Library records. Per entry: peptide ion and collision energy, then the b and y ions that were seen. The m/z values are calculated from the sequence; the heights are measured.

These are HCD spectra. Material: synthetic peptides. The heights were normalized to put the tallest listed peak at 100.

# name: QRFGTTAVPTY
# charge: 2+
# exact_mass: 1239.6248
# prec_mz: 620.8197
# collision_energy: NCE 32
mass=861.458;height=100 b8
mass=380.182;height=82 y3
mass=762.389;height=48 b7
mass=283.129;height=34 y2
mass=182.081;height=15 y1
mass=691.352;height=6 b6
mass=381.698;height=3 b7^2+
mass=285.167;height=2 b2
mass=479.250;height=2 y4
mass=1059.558;height=2 b10
mass=346.180;height=1 b6^2+
mass=590.305;height=1 b5
mass=431.233;height=1 b8^2+

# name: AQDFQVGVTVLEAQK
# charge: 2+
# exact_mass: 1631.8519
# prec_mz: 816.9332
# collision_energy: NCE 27
mass=944.541;height=100 y9
mass=1043.609;height=49 y10
mass=315.130;height=31 b3
mass=788.451;height=28 y7
mass=200.103;height=23 b2
mass=1433.763;height=23 y13
mass=1171.668;height=22 y11
mass=689.325;height=16 b6
mass=588.335;height=14 y5
mass=590.257;height=13 b5
mass=462.198;height=13 b4
mass=346.208;height=11 y3
mass=1318.737;height=11 y12
mass=887.520;height=10 y8
mass=475.251;height=10 y4
mass=687.404;height=7 y6
mass=275.171;height=4 y2
mass=845.415;height=4 b8
mass=147.113;height=4 y1
mass=746.347;height=3 b7
mass=781.415;height=2 y14^2+
mass=1045.531;height=1 b10
mass=1287.658;height=1 b12
mass=946.463;height=1 b9
mass=1158.615;height=1 b11

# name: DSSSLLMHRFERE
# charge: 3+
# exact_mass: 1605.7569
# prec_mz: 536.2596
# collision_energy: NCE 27
mass=702.856;height=100 y11^2+
mass=659.340;height=55 y10^2+
mass=148.060;height=47 y1
mass=559.282;height=35 y8^2+
mass=615.824;height=29 y9^2+
mass=203.066;height=20 b2
mass=502.740;height=16 y7^2+
mass=746.372;height=7 y12^2+
mass=437.220;height=7 y6^2+

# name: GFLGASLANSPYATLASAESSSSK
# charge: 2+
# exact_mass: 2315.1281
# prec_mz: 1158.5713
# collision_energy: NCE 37
mass=782.353;height=100 y8
mass=853.390;height=89 y9
mass=495.241;height=81 y5
mass=695.321;height=60 y7
mass=1398.675;height=54 y14
mass=624.284;height=46 y6
mass=408.209;height=43 y4
mass=1067.521;height=40 y11
mass=321.177;height=39 y3
mass=205.097;height=36 b2
mass=966.474;height=36 y10
mass=318.181;height=31 b3
mass=1138.559;height=29 y12
mass=234.145;height=28 y2
mass=147.113;height=22 y1
mass=375.203;height=17 b4
mass=1485.707;height=17 y15
mass=446.240;height=16 b5
mass=533.272;height=14 b6
mass=800.378;height=11 y16^2+
mass=1599.750;height=9 y16
mass=1301.622;height=8 y13
mass=1670.787;height=6 y17

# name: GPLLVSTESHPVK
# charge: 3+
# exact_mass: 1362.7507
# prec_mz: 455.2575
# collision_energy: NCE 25
mass=492.261;height=100 y9^2+
mass=548.803;height=79 y10^2+
mass=884.447;height=75 y8
mass=155.081;height=72 b2
mass=442.727;height=66 y8^2+
mass=605.346;height=57 y11^2+
mass=268.166;height=54 b3
mass=797.415;height=27 y7
mass=343.234;height=24 y3
mass=983.516;height=19 y9
mass=381.250;height=19 b4
mass=696.367;height=18 y6
mass=567.325;height=17 y5
mass=399.211;height=16 y7^2+
mass=480.318;height=10 b5
mass=147.113;height=9 y1
mass=284.166;height=5 y5^2+
mass=348.687;height=2 y6^2+
mass=246.181;height=2 y2
mass=653.872;height=1 y12^2+
mass=240.650;height=1 y4^2+
mass=1096.600;height=1 y10

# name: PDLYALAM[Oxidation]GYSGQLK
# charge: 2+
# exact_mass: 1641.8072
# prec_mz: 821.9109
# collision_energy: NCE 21
mass=970.466;height=100 y9
mass=673.356;height=57 b6
mass=1083.550;height=56 y10
mass=1154.587;height=50 y11
mass=899.429;height=49 y8
mass=752.394;height=47 y7
mass=560.271;height=46 b5
mass=326.171;height=40 b3
mass=489.234;height=35 b4
mass=744.393;height=32 b7
mass=532.309;height=27 y5
mass=891.428;height=22 b8
mass=213.087;height=20 b2
mass=1317.651;height=19 y12
mass=147.113;height=16 y1
mass=445.277;height=15 y4
mass=260.197;height=14 y2
mass=1111.513;height=14 b10
mass=715.871;height=13 y13^2+
mass=695.372;height=10 y6
mass=1496.709;height=9 b14
mass=1383.625;height=7 b13
mass=1198.545;height=7 b11
mass=948.450;height=6 b9
mass=1430.735;height=4 y13
mass=659.329;height=3 y12^2+
mass=388.255;height=2 y3
mass=1255.566;height=1 b12

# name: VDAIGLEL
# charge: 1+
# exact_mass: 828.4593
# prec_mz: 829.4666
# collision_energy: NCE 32
mass=286.140;height=100 b3
mass=215.103;height=39 b2
mass=456.245;height=23 b5
mass=261.145;height=9 y2
mass=399.224;height=6 b4
mass=569.329;height=4 b6
mass=544.334;height=3 y5
mass=374.229;height=2 y3
mass=431.250;height=2 y4
mass=698.372;height=2 b7
mass=132.102;height=1 y1
mass=615.371;height=1 y6

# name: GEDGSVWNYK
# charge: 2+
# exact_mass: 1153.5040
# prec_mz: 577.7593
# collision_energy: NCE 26
mass=968.447;height=100 y8
mass=187.071;height=50 b2
mass=610.298;height=49 y4
mass=709.367;height=25 y5
mass=853.420;height=22 y7
mass=424.219;height=19 y3
mass=796.399;height=19 y6
mass=484.727;height=18 y8^2+
mass=310.176;height=15 y2
mass=147.113;height=15 y1
mass=302.098;height=12 b3
mass=446.152;height=3 b5

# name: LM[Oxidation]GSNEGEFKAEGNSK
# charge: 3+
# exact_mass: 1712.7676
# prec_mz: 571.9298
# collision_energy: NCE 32
mass=727.331;height=100 y14^2+
mass=605.289;height=28 y6
mass=800.849;height=25 y15^2+
mass=534.252;height=19 y5
mass=698.821;height=12 y13^2+
mass=533.762;height=12 y10^2+
mass=405.209;height=12 y4
mass=655.305;height=11 y12^2+
mass=1066.516;height=10 y10
mass=440.730;height=10 y8^2+
mass=880.452;height=10 y8
mass=261.127;height=9 b2
mass=733.384;height=9 y7
mass=234.145;height=7 y2
mass=598.283;height=6 y11^2+
mass=147.113;height=6 y1
mass=367.196;height=4 y7^2+
mass=1009.495;height=2 y9
mass=1195.559;height=2 y11
mass=348.188;height=2 y3
mass=318.148;height=2 b3
mass=705.287;height=1 b7
mass=1309.573;height=1 b12
mass=1309.602;height=1 y12
mass=505.251;height=1 y9^2+
mass=519.223;height=1 b5
mass=834.330;height=1 b8
mass=784.338;height=1 b15^2+
mass=648.266;height=1 b6
mass=981.398;height=1 b9
mass=555.250;height=1 b10^2+
mass=303.148;height=1 y6^2+

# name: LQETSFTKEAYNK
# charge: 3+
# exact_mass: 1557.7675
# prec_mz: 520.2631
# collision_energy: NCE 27
mass=659.320;height=100 y11^2+
mass=242.150;height=34 b2
mass=723.349;height=30 y12^2+
mass=594.798;height=22 y10^2+
mass=624.299;height=13 y5
mass=147.113;height=11 y1
mass=544.275;height=10 y9^2+
mass=131.081;height=8 y2^2+
mass=495.256;height=7 y4
mass=706.341;height=6 b6
mass=261.156;height=6 y2
mass=500.759;height=5 y8^2+
mass=853.441;height=5 y7
mass=649.817;height=4 b11^2+
mass=371.193;height=4 b3
mass=559.272;height=4 b5
mass=424.219;height=4 y3
mass=472.240;height=4 b4
mass=706.838;height=4 b12^2+
mass=568.285;height=4 b10^2+
mass=752.394;height=3 y6
mass=427.224;height=3 y7^2+
mass=1087.542;height=3 y9
mass=468.245;height=2 b8^2+
mass=1000.510;height=2 y8
mass=376.701;height=2 y6^2+